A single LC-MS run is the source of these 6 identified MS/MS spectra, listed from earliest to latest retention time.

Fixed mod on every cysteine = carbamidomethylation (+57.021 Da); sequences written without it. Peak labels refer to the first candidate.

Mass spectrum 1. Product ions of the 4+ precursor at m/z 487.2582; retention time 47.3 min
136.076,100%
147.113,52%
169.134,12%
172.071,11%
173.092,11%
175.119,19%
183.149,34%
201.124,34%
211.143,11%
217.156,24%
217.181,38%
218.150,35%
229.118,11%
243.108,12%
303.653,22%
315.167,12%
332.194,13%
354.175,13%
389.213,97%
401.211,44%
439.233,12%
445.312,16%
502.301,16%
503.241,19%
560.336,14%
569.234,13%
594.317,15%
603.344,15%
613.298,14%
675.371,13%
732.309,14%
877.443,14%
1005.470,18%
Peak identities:
147.11: y1
218.15: y2
332.19: y3
389.21: y4
502.30: y5
603.34: y6
1005.47: b8
503.24: b8^2+
201.12: y2-NH3
315.17: y3-NH3
172.07: int. GN
183.15: int. PI-CO
211.14: int. PI
229.12: int. DL
243.11: int. GNA
136.08: Y immonium
Possible identities: {"KDLANYYHPIQTLGNAK": "very likely"}
Calculated mass: 1945.0058 Da
Mass error: -1.1 ppm
Bonds covered: 7 of 16
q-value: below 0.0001
Taxon: Streptococcus mutans
Neutral mass: 1945.004 Da

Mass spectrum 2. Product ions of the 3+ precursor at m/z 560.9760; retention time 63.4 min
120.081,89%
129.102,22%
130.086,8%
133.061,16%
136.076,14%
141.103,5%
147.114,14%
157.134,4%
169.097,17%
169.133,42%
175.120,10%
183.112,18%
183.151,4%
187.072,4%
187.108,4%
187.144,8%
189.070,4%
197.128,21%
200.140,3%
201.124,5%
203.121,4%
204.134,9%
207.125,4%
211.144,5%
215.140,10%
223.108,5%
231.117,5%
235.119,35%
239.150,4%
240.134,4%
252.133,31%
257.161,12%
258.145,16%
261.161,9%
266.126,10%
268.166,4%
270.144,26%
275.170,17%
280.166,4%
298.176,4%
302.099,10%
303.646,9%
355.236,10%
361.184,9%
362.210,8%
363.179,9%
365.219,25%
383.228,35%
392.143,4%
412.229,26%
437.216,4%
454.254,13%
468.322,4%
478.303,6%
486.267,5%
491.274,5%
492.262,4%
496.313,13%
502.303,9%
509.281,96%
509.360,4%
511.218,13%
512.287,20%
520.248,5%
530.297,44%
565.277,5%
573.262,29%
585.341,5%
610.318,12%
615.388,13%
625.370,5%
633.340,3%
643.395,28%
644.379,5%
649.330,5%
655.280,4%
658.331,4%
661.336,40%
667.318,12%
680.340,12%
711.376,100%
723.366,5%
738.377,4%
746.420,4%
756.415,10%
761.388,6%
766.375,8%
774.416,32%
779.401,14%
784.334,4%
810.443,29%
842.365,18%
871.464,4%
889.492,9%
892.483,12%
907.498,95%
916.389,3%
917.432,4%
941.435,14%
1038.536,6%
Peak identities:
147.11: y1
275.17: y2
412.23: y3
509.28: y4
711.38: y6
810.44: y7
907.50: y8
454.25: y8^2+
1038.54: y9
211.14: b2
383.23: b4
496.31: b5
774.42: b7
871.46: b8
129.10: y1-H2O
130.09: y1-NH3
257.16: y2-H2O
258.15: y2-NH3
491.27: y4-H2O
889.49: y8-H2O
365.22: b4-H2O
478.30: b5-H2O
625.37: b6-H2O
756.42: b7-H2O
183.15: a2
355.24: a4
746.42: a7
141.10: int. PA-CO
169.10: int. PA
169.13: int. PV-CO
183.11: int. VT-H2O
187.14: int. TI-CO
197.13: int. PV
201.12: int. VT
207.13: int. PH-CO
215.14: int. TI
235.12: int. PH
252.13: int. PAT-H2O
261.16: int. IF
266.13: int. HQ
270.14: int. PAT
280.17: int. PVT-H2O
298.18: int. PVT
363.18: int. PHQ
437.22: int. TTPH
530.30: int. PATIF
661.34: int. PATIFM
120.08: F immonium
Possible identities: {"IPATIFMPVTTPHQK": "near certain"}
Calculated mass: 1679.9069 Da
Mass error: -0.4 ppm
Bonds covered: 11 of 14
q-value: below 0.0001
Taxon: Streptococcus mutans
Neutral mass: 1679.906 Da

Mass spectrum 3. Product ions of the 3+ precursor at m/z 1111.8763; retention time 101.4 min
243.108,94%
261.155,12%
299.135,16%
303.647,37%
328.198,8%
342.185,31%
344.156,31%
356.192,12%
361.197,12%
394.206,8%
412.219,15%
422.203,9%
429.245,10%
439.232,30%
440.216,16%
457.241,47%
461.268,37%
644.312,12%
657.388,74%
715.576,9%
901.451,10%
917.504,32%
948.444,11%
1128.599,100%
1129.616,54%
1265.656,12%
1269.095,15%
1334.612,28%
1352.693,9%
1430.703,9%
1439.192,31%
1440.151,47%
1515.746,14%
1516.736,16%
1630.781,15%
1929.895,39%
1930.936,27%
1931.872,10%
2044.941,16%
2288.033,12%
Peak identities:
261.16: y2
461.27: y4
657.39: y6
917.50: y8
1128.60: y10
1265.66: y11
1352.69: y12
1515.75: y13
1630.78: y14
2044.94: y18
1439.19: y26^2+
243.11: b3
356.19: b4
457.24: b5
439.23: b5-H2O
440.22: b5-NH3
328.20: a4
429.25: a5
342.19: int. PIM
Possible identities: {"GGQLTPIMFTGSVDGEIDYSHPNPYPVSLNK": "very likely"}
Calculated mass: 3332.6023 Da
Mass error: +1.4 ppm
Bonds covered: 13 of 30
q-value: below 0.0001
Taxon: Streptococcus mutans
Neutral mass: 3332.607 Da

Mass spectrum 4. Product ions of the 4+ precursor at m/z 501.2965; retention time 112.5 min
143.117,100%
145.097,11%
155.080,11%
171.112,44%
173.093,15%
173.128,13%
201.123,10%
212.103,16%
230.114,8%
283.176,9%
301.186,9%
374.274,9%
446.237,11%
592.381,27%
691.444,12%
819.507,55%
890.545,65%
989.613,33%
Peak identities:
374.27: y3
592.38: y5
691.44: y6
819.51: y8
890.55: y9
989.61: y10
171.11: b2
143.12: a2
145.10: int. AT-CO
155.08: int. AT-H2O
173.09: int. AT
173.13: int. TV-CO
201.12: int. TV
212.10: int. ATG-H2O
230.11: int. ATG
Possible identities: {"GLATGVIGTAATVAGAVFAVKK": "very likely"}
Calculated mass: 2001.1623 Da
Mass error: -2.7 ppm
Bonds covered: 7 of 21
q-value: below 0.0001
Taxon: Streptococcus mutans
Neutral mass: 2001.157 Da

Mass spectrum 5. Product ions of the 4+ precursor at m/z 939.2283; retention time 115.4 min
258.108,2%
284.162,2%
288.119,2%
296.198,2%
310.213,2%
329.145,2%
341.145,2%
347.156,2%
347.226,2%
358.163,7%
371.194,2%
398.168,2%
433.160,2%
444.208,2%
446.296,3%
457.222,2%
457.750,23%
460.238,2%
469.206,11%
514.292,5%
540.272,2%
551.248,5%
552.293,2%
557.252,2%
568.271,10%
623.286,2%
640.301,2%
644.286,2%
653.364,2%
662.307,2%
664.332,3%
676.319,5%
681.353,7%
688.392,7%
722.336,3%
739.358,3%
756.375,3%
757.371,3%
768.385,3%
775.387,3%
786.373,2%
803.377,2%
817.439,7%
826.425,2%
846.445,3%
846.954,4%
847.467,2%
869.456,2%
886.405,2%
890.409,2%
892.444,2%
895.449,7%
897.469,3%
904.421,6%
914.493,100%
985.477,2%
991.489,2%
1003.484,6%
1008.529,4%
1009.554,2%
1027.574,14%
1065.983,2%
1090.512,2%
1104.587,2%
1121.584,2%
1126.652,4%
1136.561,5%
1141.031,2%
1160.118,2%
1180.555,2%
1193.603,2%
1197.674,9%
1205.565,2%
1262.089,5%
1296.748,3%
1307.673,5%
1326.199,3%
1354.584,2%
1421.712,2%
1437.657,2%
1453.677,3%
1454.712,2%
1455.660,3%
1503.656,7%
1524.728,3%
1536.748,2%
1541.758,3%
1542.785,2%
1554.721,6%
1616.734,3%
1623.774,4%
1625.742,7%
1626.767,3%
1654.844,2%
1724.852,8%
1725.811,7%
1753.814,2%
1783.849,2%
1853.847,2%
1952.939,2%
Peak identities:
347.23: y3
446.30: y4
688.39: y6
817.44: y7
914.49: y8
457.75: y8^2+
1027.57: y9
514.29: y9^2+
1126.65: y10
1197.67: y11
1296.75: y12
1009.55: y18^2+
1160.12: y21^2+
460.24: b5
676.32: b7
775.39: b8
904.42: b9
1003.48: b10
897.47: y8-NH3
284.16: b3-H2O
371.19: b4-H2O
757.37: b8-H2O
886.41: b9-H2O
985.48: b10-H2O
1524.73: b29-H2O^2+
258.11: int. EQ
288.12: int. ASE
310.21: int. VLP
341.15: int. PEN
347.16: int. STSA
469.21: int. PENQ
568.27: int. PENQV
681.35: int. PENQVL
Possible identities: {"ISTSASEVEVTSDESTIEQIDHVVAVLPENQVLSK": "very likely"}
Calculated mass: 3752.8844 Da
Mass error: -0.1 ppm
Bonds covered: 16 of 34
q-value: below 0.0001
Taxon: Streptococcus mutans
Neutral mass: 3752.884 Da
Probable co-eluting peptide: VPVIETGVGNVHIYVDEFADLDMASK, 3+, precursor 940.13. Ions: b3 296.20, y5 551.25, y6 664.33, y13 1503.66, y15 1753.81

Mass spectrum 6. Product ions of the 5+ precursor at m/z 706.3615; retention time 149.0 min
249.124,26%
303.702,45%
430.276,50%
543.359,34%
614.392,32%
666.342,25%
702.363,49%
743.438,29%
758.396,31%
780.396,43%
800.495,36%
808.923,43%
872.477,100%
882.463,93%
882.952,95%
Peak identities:
430.28: y4
543.36: y5
614.39: y6
743.44: y7
872.48: y8
666.34: y12^2+
758.40: y14^2+
808.92: y15^2+
882.46: y16^2+
249.12: int. FT
Possible identities: {"AFEASYFHLPAFGNVIFTIADDTKEEALALAR": "very likely"}
Calculated mass: 3526.7773 Da
Mass error: -1.7 ppm
Bonds covered: 9 of 31
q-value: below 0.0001
Taxon: Streptococcus mutans
Neutral mass: 3526.771 Da

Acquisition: Organism of origin: Streptococcus mutans serotype C. Sample conditions: material: cytoplasmic membrane; medium: Terleckyj defined medium; genotype: srtA deletion. Proteins were cut into peptides with trypsin. These spectra were measured on Q Exactive HF.